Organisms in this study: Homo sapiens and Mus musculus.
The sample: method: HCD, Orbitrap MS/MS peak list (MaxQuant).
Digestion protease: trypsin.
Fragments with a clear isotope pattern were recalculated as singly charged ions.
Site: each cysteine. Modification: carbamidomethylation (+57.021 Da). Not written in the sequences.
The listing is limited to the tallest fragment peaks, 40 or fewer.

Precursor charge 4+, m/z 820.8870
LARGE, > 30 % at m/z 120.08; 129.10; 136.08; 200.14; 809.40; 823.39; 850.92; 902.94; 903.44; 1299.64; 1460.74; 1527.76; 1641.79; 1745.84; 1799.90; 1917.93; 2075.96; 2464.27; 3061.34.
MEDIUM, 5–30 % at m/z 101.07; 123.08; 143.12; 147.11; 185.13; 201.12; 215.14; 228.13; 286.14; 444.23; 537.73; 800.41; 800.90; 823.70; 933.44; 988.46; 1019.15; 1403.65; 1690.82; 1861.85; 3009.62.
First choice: MMVDKDGDVTITNDGATILSM(ox)MDVDHQIAK
Assignment confidence: 0.30
Alternatives: MMVDKDGDVTITNDGATILSMM(ox)DVDHQIAK (confidence 0.30)
Precursor neutral mass: 3279.519 Da
Fragment matches (best match):
| m/z | ion |
|---|---|
| 101.07 | immonium Q |
| 129.10 | y1-H2O |
| 147.11 | y1 |
| 200.14 | y2-H2O |
| 201.12 | y2-NH3 |
| 537.73 | b10-H2O++ |
| 800.41 | y14-H2O++ |
| 800.90 | y14-NH3++ |
| 809.40 | y14++ |
| 1403.65 | y12 |
| 1745.84 | y16 |
| 2075.96 | y19 |